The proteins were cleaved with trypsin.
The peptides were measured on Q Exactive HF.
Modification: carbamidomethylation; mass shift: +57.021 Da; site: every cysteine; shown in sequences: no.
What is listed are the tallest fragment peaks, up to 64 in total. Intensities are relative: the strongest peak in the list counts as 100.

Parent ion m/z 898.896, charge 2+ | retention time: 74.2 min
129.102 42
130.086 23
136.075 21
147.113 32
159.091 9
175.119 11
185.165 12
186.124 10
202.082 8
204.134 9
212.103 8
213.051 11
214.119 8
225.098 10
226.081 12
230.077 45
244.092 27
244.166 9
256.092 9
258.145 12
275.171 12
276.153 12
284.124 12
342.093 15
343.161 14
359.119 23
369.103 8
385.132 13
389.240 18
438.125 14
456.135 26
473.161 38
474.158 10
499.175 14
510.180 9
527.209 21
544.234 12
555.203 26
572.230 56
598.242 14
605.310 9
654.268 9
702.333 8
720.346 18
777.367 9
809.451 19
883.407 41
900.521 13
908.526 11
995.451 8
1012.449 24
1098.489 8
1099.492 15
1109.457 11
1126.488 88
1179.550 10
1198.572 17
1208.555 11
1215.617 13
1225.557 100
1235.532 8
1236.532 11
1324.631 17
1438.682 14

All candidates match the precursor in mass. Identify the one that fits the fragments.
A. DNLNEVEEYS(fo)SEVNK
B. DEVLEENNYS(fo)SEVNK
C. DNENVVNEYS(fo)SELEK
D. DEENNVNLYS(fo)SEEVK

C, that is, DNENVVNEYS(fo)SELEK. Matched b and y ions: 3 for A, 1 for B, 15 for C and 1 for D.

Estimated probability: 0.85
Also possible: DNENVVNEYSS(fo)ELEK (confidence 0.05)
Annotation, taking the likeliest candidate: 129.10 -> y1-18, 130.09 -> y1-17, 136.08 -> imm. Y, 147.11 -> y1, 186.12 -> internal NV-28, 202.08 -> a2, 213.05 -> b2-17, 214.12 -> internal NV, 226.08 -> internal NE-18, 230.08 -> b2, 244.09 -> internal NE, 258.15 -> y2-18, 276.15 -> y2, 342.09 -> b3-17, 343.16 -> internal ENV, 359.12 -> b3, 389.24 -> y3, 456.14 -> b4-17, 473.16 -> b4, 544.23 -> a5, 555.20 -> b5-17, 572.23 -> b5, 605.31 -> y5, 654.27 -> b6-17, 702.33 -> y6-18, 720.35 -> y6, 883.41 -> y7, 1012.45 -> y8, 1109.46 -> y9-17, 1126.49 -> y9, 1225.56 -> y10, 1324.63 -> y11, 1438.68 -> y12